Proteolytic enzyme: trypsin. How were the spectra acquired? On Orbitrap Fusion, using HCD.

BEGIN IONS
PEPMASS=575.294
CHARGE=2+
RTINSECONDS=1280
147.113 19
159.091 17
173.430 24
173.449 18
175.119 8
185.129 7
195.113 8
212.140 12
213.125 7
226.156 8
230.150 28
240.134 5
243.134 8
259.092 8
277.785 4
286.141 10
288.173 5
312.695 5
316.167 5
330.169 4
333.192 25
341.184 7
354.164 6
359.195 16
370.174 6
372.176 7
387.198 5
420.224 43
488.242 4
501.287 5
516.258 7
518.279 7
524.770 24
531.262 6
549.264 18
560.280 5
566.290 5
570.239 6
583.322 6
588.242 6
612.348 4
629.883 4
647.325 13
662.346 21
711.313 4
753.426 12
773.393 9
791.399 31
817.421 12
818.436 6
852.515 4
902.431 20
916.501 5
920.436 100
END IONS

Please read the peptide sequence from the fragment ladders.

From precursor m/z 575.294 and charge 2+, the neutral mass comes to 1148.573 Da.

Start at 19.018 (water plus a proton) and follow the y series from the C-terminus:
y1 147.113: +128.095 = K
y2 333.192: +186.079 = W
y3 420.224: +87.032 = S
y4 549.264: +129.040 = E
y5 662.346: +113.082 = L/I
y6 791.399: +129.053 = E
y7 920.436: +129.037 = E
Delta mass, final y ion to intact peptide (MH+): 229.14 = a gap consistent with K + T

b series | from N-terminus | start H+ (1.007):
b2 230.150: +229.143 = a gap consistent with K + T
b3 359.195: +129.045 = E
b4 488.242: +129.047 = E

Result: [gap 229.143]EELESWK, incomplete where a mass is shown. L is written for L/I.

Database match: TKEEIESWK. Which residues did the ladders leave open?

229.143 = TK (calculated 229.143)
Calculated mass 1148.571 Da; observed 1148.573 Da.

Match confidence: 0.99
Peak assignments:
  920.44 y7
  420.22 y3
  791.40 y6
  230.15 b2
  333.19 y2
  524.77 y8^2+
  662.35 y5
  902.43 y7-H2O
  147.11 y1
  549.26 y4
  159.09 immonium W
  359.20 b3
  212.14 b2-H2O
  773.39 y6-H2O
  259.09 int. EE
  243.13 int. EI
  341.18 b3-H2O
  372.18 int. EEI
  213.13 b2-NH3
  516.26 y8-NH3^2+
  354.16 int. EEI-H2O
  531.26 y4-H2O
  316.17 y2-NH3
  566.29 precursor-H2O^2+
  387.20 y6-H2O^2+
  488.24 b4